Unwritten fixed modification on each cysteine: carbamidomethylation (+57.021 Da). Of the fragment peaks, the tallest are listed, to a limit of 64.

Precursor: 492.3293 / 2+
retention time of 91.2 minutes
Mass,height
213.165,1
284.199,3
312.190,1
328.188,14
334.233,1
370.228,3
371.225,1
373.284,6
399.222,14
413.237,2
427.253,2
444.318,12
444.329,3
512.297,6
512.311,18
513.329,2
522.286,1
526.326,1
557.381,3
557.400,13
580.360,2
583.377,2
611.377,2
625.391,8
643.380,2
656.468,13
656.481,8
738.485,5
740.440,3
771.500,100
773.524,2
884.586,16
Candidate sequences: {"VLDVLALIK": "very high"}
Modified residues: none; Chemical formula: C47H86N10O12; Calculated monoisotopic mass: 982.6427 Da; Precursor mass error: +1.4 ppm; Matched intensity: 72%; Bonds covered: 6 of 8; Termini: one end was not made by the enzyme
Explained peaks:
ion	m/z
y3	373.284
y4	444.318
y5	557.400
y6	656.468
y7	771.500
y8	884.586
b3	328.188
b4	427.253
b6	611.377
VLA internal	284.199
DVLA internal	399.222

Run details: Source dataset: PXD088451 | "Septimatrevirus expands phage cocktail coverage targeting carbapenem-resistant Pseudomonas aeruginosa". Protease used: trypsin. The experiment used timsTOF HT as its mass spectrometer.